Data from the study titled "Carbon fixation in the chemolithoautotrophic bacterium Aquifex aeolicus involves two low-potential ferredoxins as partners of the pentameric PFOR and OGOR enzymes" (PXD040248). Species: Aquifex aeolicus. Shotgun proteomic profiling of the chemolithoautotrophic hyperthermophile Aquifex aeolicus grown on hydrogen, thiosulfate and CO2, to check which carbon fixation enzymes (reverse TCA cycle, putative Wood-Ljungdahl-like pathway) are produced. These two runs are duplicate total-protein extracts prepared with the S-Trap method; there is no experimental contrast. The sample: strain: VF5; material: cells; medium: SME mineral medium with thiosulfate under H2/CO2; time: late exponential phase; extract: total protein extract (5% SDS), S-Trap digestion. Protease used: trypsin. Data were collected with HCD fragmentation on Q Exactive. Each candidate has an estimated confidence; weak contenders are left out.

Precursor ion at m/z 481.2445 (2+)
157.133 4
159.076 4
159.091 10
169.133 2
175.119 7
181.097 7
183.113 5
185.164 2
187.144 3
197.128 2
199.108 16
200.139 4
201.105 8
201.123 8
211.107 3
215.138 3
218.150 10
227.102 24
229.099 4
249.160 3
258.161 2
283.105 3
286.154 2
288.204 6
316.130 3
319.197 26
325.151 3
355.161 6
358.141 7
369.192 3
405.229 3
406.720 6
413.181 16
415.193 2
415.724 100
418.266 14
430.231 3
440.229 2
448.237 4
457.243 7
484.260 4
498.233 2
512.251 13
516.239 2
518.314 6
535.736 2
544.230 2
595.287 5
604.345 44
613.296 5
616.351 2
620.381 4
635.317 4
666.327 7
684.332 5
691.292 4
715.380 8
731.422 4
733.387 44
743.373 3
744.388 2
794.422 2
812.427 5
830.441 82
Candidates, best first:
1. MPEWVTAK | 0.99
PTMs: none
Molecular formula: C44H68N10O12S
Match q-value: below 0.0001
Protein: Aconitate hydratase A (aco, O67656)
Residues: 166-173
Organism: Aquifex aeolicus
Precursor neutral mass: 960.474 Da
Matched peaks: 218.150 y2, 319.197 y3, 418.266 y4, 604.345 y5, 733.387 y6, 830.441 y7, 415.724 y7^2, 229.099 b2, 358.141 b3, 200.139 y2-H2O, 201.123 y2-NH3, 715.380 y6-H2O, 812.427 y7-H2O, 406.720 y7-H2O^2, 201.105 a2, 199.108 int(PE-CO), 227.102 int(PE), 258.161 int(WV-CO), 286.154 int(WV), 316.130 int(EW), 413.181 int(PEW), 512.251 int(PEWV), 613.296 int(PEWVT), 684.332 int(PEWVTA), 159.091 imm(W)